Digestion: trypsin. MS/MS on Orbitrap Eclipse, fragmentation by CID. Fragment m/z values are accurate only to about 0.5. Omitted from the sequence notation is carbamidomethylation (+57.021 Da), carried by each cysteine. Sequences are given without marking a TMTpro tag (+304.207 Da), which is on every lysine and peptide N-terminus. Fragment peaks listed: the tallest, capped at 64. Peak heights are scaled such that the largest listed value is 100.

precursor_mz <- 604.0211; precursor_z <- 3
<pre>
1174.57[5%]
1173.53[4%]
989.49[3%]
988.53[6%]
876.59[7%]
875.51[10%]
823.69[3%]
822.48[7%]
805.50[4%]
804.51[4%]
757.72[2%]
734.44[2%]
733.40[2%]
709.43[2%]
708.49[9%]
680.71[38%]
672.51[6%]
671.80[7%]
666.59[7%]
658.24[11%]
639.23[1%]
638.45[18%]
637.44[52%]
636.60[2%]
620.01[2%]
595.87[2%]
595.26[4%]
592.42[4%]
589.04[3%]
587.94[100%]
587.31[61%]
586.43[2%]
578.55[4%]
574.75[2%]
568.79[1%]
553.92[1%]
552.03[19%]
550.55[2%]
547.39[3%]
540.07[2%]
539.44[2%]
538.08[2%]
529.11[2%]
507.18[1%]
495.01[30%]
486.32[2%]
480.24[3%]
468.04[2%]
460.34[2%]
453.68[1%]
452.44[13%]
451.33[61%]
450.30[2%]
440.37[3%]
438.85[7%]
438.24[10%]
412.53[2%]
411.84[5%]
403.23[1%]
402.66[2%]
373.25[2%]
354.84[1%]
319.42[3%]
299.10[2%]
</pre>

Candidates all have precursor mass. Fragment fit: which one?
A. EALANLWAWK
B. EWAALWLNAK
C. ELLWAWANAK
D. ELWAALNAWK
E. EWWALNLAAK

The answer is ELWAALNAWK, option D. b and y ions matched: 6 for A, 7 for B, 4 for C, 15 for D and 3 for E.

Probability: 99%
Fragment matches:
  587.31 b8 2+
  451.33 y1
  637.44 y2
  680.71 b9 2+
  495.01 b6 2+
  552.03 b7 2+
  638.45 y2 13C
  452.44 y1 13C
  438.24 b5 2+
  875.51 b5
  708.49 y3
  822.48 y4
  876.59 b5 13C
  988.53 b6
  411.84 y4 2+
  1173.53 b8
  805.50 y4-NH3
  547.39 b2
  989.49 b6 13C
  539.44 y7 2+
  709.43 y3 13C